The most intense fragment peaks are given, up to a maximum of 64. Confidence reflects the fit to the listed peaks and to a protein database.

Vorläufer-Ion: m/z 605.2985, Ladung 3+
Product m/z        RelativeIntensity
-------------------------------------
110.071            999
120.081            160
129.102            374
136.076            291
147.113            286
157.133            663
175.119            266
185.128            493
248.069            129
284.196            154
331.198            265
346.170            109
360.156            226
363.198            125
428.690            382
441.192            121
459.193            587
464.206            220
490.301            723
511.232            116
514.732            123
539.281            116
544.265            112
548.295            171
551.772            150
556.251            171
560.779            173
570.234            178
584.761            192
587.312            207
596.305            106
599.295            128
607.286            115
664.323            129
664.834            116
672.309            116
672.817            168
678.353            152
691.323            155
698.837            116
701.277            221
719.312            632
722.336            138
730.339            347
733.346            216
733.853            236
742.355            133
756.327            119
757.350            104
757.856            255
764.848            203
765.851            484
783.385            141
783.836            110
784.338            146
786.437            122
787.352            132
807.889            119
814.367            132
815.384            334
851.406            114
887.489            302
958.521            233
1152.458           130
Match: [Carbamyl]-GRSDPYHATTGPLSPSK (65%)
Peak labels:
- imm(H), 110.071
- b6, 719.312
- b4, 459.193
- b7(2+), 428.690
- y1-H2O, 129.102
- y9, 887.489
- imm(Y), 136.076
- y1, 147.113
- y3, 331.198
- b14-H2O(2+) isotope, 733.853
- y10, 958.521
- b6(2+), 360.156
- b8(2+), 464.206
- b14-H2O(2+), 733.346
- b11-H2O(2+), 584.761
- b5, 556.251
- y11(2+), 548.295
- y13(2+), 678.353
- b14(2+), 742.355
- prec-H2O(3+), 599.295
- b9(2+), 514.732
- y8, 786.437
- b13(2+), 698.837

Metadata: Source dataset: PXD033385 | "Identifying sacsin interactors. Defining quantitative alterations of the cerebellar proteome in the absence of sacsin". Species listed for the study: Homo sapiens and Mus musculus. Conditions of this sample: strain: C57BL/6; material: cerebellum; genotype: Sacs knockout; extract: whole tissue lysate (8 M urea); method: Orbitrap Exploris 480. Proteolytic enzyme: trypsin. The technique used to fragment the peptides was HCD.